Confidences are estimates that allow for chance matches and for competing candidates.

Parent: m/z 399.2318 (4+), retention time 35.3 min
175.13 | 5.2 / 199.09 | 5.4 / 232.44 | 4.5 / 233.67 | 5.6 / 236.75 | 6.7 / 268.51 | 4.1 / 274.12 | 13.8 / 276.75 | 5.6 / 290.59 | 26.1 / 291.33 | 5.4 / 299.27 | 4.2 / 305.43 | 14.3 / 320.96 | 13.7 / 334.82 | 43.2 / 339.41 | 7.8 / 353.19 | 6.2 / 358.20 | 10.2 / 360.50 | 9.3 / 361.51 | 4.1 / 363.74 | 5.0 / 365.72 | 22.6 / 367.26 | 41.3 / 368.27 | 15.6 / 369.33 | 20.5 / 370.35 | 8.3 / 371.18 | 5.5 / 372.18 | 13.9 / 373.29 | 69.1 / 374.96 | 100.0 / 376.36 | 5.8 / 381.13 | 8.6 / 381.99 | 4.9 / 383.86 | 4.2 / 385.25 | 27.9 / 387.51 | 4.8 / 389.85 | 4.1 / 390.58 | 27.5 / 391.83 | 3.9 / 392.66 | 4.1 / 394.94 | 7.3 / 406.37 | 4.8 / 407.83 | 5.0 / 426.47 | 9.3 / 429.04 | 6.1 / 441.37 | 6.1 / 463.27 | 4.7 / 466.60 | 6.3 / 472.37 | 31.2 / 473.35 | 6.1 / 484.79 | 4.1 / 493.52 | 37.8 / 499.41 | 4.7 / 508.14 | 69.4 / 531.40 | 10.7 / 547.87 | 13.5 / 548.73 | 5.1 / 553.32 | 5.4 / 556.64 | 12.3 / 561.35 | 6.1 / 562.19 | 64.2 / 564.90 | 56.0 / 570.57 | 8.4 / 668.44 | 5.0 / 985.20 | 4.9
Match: (tmt)-HVNYLEHVVVR 99%
Calculated mass: 1592.8990 Da; Mass error: -0.6 ppm; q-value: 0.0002; Precursor neutral mass: 1592.898 Da; Order taken from the database: none
Annotated peaks:
ion	m/z
y1+	175.13
y2+	274.12
b3++	290.59
y5++	305.43
b1+	367.26
b4++	372.18
y3+	373.29
b7+++	374.96
y7++	426.47
b5++	429.04
y4+	472.37
y4+ isotope	473.35
b6++	493.52
y8++	508.14
b7++	562.19
y9++	564.90

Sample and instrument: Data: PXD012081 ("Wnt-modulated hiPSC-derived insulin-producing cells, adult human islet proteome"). Sample: Homo sapiens. Experimental condition: run type: fraction series; material: hiPSC-derived pancreatic endocrine cells and adult pancreatic islets (mixed in TMT pool); extract: basic pH reversed-phase peptide fraction. Protease for the digest: trypsin. Instrument = Orbitrap Fusion; fragmentation = CID. Fragment m/z values are accurate only to about 0.5.